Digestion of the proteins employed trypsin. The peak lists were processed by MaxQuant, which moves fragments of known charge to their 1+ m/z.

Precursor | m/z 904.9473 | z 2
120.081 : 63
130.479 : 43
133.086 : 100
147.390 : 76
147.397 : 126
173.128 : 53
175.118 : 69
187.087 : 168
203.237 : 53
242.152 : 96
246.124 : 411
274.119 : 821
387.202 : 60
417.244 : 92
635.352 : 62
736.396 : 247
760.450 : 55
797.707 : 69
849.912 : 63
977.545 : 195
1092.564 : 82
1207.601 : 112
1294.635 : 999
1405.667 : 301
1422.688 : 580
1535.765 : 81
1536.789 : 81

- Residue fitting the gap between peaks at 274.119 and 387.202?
  The residue matching the gap of 113.083 is leucine or isoleucine (L/I), residue mass 113.084.

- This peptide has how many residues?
  15 residues.

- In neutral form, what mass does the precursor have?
  Using (m/z − 1.00728) × 2, the mass is 1807.880 Da.

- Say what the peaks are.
  y1 175.118
y3 417.244
y5 635.352
y6 736.396
y8 977.545
y9 1092.564
y10 1207.601
y11 1294.635
y12 1422.688
y13 1535.765
b2 274.119
b3 387.202
y12-17 1405.667
a2 246.124
int. IQ 242.152
imm. F 120.081

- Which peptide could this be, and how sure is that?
  SWIQSDDQLTAFLER
Confidence: very high